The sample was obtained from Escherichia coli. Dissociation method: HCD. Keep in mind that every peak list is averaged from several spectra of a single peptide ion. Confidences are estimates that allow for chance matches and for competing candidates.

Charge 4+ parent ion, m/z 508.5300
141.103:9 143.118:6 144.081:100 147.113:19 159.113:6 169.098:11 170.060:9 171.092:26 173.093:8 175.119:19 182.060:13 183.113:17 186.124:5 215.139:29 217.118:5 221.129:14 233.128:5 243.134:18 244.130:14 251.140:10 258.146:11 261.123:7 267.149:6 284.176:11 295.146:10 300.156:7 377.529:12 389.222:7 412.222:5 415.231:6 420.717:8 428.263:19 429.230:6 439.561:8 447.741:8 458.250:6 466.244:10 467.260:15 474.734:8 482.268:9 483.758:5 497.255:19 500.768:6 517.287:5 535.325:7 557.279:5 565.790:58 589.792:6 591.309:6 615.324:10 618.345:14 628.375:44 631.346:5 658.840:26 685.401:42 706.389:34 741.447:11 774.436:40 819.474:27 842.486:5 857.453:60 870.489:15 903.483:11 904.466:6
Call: APAKESAPAAAAPAAQPTLAAR
Match probability: 90%
PTMs: none
Chemical formula: C88H147N27O28
Monoisotopic mass: 2030.0909 Da
Intensity explained: 11%
Stretches of unproven order: A1-P2, A3-A9, A11-Q16, P17-A21
Peak annotations:
141.103 9 a2
143.118 6 ?
144.081 100 ?
147.113 19 ?
159.113 6 ?
169.098 11 b2
170.060 9 ?
171.092 26 ?
173.093 8 ?
175.119 19 y1
182.060 13 ?
183.113 17 ?
186.124 5 ?
215.139 29 ?
217.118 5 ?
221.129 14 ?
233.128 5 ?
243.134 18 ?
244.130 14 ?
251.140 10 ?
258.146 11 ?
261.123 7 ?
267.149 6 ?
284.176 11 ?
295.146 10 ?
300.156 7 ?
377.529 12 ?
389.222 7 ?
412.222 5 b9^2+
415.231 6 ?
420.717 8 ?
428.263 19 ?
429.230 6 ?
439.561 8 ?
447.741 8 b10^2+
458.250 6 ?
466.244 10 ?
467.260 15 ?
474.734 8 b11-17^2+
482.268 9 ?
483.758 5 ?
497.255 19 ?
500.768 6 ?
517.287 5 ?
535.325 7 ?
557.279 5 ?
565.790 58 ?
589.792 6 ?
591.309 6 ?
615.324 10 ?
618.345 14 ?
628.375 44 y6
631.346 5 y14-18^2+
658.840 26 ?
685.401 42 ?
706.389 34 ?
741.447 11 ?
774.436 40 ?
819.474 27 ?
842.486 5 ?
857.453 60 ?
870.489 15 ?
903.483 11 ?
904.466 6 ?